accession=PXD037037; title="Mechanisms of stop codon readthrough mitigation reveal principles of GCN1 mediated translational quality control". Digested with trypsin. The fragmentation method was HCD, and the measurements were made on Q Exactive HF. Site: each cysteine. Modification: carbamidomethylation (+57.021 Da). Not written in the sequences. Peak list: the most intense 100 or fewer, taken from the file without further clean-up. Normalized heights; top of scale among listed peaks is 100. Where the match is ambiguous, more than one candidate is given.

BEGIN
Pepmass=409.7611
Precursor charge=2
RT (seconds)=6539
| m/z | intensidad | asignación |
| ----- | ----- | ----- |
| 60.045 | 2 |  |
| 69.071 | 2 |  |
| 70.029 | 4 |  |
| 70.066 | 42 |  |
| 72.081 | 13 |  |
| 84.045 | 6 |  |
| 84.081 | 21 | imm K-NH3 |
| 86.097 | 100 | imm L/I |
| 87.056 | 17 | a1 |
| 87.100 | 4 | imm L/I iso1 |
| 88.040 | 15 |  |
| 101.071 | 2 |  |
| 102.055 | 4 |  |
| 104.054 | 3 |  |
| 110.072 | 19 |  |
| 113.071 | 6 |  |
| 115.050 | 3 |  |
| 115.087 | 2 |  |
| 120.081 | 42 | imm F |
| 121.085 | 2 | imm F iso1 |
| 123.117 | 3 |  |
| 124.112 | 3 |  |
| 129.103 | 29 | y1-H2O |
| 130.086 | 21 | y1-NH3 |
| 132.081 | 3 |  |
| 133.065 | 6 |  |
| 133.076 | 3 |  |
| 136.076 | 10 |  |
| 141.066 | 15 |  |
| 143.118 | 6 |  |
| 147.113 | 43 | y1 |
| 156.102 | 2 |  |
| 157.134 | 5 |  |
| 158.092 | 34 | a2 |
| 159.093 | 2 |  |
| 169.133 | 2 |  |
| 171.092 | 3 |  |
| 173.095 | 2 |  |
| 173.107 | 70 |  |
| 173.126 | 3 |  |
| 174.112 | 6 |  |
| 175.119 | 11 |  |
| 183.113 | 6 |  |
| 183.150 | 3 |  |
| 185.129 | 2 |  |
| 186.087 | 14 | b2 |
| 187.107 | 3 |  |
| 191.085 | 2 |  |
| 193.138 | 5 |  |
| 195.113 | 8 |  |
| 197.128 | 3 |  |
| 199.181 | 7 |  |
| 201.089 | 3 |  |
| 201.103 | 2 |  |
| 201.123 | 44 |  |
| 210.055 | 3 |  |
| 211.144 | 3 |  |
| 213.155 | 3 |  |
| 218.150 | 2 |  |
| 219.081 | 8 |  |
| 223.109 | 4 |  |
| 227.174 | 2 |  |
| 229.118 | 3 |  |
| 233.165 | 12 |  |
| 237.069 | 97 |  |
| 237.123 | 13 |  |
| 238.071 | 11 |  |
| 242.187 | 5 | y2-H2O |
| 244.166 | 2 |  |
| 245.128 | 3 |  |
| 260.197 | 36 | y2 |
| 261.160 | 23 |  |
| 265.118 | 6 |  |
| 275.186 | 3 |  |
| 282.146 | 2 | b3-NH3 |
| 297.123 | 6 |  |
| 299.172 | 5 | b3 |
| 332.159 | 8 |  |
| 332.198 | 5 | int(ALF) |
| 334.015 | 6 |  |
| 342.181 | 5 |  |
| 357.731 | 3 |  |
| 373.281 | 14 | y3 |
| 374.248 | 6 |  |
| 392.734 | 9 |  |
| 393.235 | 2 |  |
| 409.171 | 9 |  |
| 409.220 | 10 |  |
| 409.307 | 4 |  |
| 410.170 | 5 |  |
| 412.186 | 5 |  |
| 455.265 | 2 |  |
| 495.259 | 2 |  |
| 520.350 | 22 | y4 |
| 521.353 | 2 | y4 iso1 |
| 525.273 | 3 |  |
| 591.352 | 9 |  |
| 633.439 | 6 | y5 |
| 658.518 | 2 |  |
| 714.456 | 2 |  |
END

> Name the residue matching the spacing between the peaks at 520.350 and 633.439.
The interval measures 113.089 and matches leucine or isoleucine (L/I), residue mass 113.084.

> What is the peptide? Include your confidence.
1. NALFILK	probable, 95%

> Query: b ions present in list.
b2 and b3.

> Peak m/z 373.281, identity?
The ion at m/z 373.281 is y3, corresponding to the last 3 residues (ILK), charge 1+.

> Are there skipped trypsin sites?
None present.